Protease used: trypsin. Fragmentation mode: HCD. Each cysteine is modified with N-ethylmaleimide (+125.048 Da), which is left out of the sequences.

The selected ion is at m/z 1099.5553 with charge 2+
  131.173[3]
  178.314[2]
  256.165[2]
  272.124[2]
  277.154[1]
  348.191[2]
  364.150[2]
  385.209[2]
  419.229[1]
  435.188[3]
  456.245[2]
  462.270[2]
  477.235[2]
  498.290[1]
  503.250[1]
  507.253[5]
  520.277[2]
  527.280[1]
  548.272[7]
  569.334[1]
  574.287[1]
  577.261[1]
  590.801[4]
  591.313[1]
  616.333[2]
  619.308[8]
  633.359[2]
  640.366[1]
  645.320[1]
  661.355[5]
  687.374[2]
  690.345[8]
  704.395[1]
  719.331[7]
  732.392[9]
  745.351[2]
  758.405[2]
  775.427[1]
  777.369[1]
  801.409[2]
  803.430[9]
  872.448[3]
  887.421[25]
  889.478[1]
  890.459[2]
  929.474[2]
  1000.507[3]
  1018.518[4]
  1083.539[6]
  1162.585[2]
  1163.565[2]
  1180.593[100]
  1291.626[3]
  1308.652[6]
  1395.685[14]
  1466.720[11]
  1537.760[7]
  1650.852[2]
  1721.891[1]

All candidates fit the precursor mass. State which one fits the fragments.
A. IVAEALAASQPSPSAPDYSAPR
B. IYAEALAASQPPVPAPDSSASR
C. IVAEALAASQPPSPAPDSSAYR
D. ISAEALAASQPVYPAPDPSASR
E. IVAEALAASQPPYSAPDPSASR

Answer B: IYAEALAASQPPVPAPDSSASR.

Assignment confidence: 0.99
Ions assigned: internal-ALA at 256.165; internal-AEA at 272.124; b2 at 277.154; b3 at 348.191; internal-YAE at 364.150; internal-AEAL at 385.209; internal-YAEA at 435.188; internal-PPVPA at 462.270; b4 at 477.235; y5 at 507.253; a5 at 520.277; b5 at 548.272; y12²⁺ at 590.801; a6 at 633.359; b6 at 661.355; a7 at 704.395; y7 at 719.331; b7 at 732.392; b8 at 803.430; b9-H2O at 872.448; y9 at 887.421; b9 at 890.459; b10-H2O at 1000.507; b10 at 1018.518; y11 at 1083.539; y12-H2O at 1162.585; y12-NH3 at 1163.565; y12 at 1180.593; y13-NH3 at 1291.626; y13 at 1308.652; y14 at 1395.685; y15 at 1466.720; y16 at 1537.760; y17 at 1650.852; y18 at 1721.891